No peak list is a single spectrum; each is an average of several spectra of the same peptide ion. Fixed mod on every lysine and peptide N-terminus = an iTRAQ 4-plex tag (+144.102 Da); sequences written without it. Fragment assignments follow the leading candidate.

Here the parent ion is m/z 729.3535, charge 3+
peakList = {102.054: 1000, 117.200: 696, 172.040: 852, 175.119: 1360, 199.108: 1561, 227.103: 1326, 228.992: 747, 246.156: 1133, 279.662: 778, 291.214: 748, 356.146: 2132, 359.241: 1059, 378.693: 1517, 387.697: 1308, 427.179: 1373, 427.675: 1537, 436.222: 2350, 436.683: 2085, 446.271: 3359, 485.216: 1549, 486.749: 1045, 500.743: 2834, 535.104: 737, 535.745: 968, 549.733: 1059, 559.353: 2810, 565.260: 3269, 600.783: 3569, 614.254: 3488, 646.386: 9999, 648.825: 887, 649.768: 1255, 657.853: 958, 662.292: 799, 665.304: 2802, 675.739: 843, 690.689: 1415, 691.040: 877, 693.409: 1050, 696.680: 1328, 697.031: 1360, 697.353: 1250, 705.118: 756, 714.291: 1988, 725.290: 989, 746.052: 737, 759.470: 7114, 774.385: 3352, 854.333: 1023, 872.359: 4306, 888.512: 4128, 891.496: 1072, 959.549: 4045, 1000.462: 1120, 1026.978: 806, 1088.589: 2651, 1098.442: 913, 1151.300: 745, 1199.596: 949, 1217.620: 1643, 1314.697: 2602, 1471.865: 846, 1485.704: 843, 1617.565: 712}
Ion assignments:
ion	m/z
y1 +R	175.119
y2 +A	246.156
y3 +L	359.241
y4 +S	446.271
y5 +L	559.353
y6 +S	646.386
y7 +L	759.470
y8 +E	888.512
y9 +A	959.549
y10 +E	1088.589
y11 +E	1217.620
y12 +P	1314.697
y12++	657.853
b6	872.359
b6++	436.683
b7++ +P	485.216
b8 +E	1098.442
b8++	549.733
b9++ +E	614.254
b10++ +A	649.768
b11++ +E	714.291
b4-H3PO4++	279.662
b6-H3PO4	774.385
b6-H3PO4++	387.697
b6-H2O++	427.675
b7-H3PO4++	436.222
b8-H3PO4	1000.462
b8-H3PO4++	500.743
b9-H3PO4++	565.260
b10-H3PO4++	600.783
b11-H3PO4++	665.304
internal EP-CO	199.108
internal EP	227.103
internal EPE	356.146
internal PEEA	427.179
E immonium	102.054
Top hit: S(+79.97)RSTSEPEEAELSLSLAR 55%; SRS(+79.97)TSEPEEAELSLSLAR 25%; SRST(+79.97)SEPEEAELSLSLAR 15%
These differ only in where the modification sits.
Taxon: Mus musculus

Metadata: Source organism: Mus musculus. Fragmented by HCD.